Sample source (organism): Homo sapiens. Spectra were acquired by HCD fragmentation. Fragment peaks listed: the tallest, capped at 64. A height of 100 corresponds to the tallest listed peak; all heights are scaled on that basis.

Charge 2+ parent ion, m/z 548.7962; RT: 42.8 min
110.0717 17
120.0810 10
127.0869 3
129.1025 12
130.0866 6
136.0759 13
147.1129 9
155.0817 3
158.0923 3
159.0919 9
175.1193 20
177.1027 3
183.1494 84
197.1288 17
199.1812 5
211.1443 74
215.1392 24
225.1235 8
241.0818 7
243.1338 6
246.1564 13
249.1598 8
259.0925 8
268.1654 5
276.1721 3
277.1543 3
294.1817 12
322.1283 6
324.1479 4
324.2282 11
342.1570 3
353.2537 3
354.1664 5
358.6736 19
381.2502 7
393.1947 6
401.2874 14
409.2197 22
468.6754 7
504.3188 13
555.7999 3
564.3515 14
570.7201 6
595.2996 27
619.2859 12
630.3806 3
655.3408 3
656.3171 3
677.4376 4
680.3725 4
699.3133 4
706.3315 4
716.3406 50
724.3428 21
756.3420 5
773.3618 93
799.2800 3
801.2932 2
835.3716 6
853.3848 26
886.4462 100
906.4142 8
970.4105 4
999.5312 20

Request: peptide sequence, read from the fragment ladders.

The precursor is at m/z 548.7962, its charge is 2+, and its neutral mass is 1095.578 Da.

y ions: C-terminus first, starting mass water plus a proton (19.018):
y1 175.1193: +156.1015 = R
y3 393.1947: +218.0754 = possibly A + M(+15.99), or M + S
y5 619.2859: +226.0912 = possibly E + P
y6 716.3406: +97.0547 = P
y7 773.3618: +57.0212 = G
y8 886.4462: +113.0844 = L/I
y9 999.5312: +113.0850 = L/I
Interval from the last y ion to the full peptide (MH+): 97.05 = P

b series, read from the N-terminus, starting from a proton (1.007):
b2 211.1443: +210.1370 = possibly L/I + P
b3 324.2282: +113.0839 = L/I
b4 381.2502: +57.0220 = G

Reading, N- to C-terminus: PLLGP<226.0912><218.0754>R (unresolved stretches are given as masses). I and L are not distinguished.

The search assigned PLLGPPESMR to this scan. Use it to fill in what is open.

PE accounts for the 226.0912 gap (calc. 226.095).
SM accounts for the 218.0754 gap (calc. 218.073).
Peptide mass: 1095.575 Da (calculated).

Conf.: 0.99
Interpreted peaks: y1 (175.1193) | y3 (393.1947) | y5 (619.2859) | y6 (716.3406) | y6++ (358.6736) | y7 (773.3618) | y8 (886.4462) | y9 (999.5312) | b2 (211.1443) | b3 (324.2282) | b4 (381.2502) | y1-NH3 (158.0923) | y6-NH3 (699.3133) | y7-NH3 (756.3420) | a2 (183.1494) | a4 (353.2537) | internal GP-CO (127.0869) | internal GP (155.0817) | internal LGP (268.1654)